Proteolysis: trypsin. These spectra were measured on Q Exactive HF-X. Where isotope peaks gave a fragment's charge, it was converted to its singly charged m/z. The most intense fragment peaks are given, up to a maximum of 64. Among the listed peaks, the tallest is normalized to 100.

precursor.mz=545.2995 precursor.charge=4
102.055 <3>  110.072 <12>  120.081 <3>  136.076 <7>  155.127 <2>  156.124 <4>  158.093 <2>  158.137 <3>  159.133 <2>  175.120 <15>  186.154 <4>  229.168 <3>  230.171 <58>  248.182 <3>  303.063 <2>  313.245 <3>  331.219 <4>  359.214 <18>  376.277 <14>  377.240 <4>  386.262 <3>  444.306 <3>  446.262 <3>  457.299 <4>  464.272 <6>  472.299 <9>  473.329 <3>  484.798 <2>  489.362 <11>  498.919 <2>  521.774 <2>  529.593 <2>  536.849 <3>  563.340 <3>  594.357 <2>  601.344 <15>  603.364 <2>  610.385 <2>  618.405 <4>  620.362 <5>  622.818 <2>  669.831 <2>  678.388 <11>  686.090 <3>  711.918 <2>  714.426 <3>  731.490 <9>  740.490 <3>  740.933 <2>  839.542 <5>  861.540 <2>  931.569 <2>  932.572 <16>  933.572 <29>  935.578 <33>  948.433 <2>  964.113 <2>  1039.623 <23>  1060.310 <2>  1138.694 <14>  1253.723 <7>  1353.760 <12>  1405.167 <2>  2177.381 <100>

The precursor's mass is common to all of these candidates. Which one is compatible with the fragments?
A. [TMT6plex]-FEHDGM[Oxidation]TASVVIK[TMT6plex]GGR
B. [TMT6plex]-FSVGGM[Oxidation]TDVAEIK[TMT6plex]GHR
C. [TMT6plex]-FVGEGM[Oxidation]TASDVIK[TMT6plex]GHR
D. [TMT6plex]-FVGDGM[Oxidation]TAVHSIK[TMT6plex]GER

Answer: B

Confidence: 0.99
Ions assigned:
| m/z | ion |
|---|---|
| 102.055 | imm E |
| 110.072 | imm H |
| 120.081 | imm F |
| 158.093 | y1-NH3 |
| 175.120 | y1 |
| 230.171 | intact tag |
| 377.240 | b1 |
| 446.262 | b2-H2O |
| 464.272 | b2 |
| 484.798 | y6++ |
| 563.340 | b3 |
| 620.362 | b4 |
| 839.542 | y5 |
| 1039.623 | y7 |
| 1138.694 | y8 |
| 1253.723 | y9 |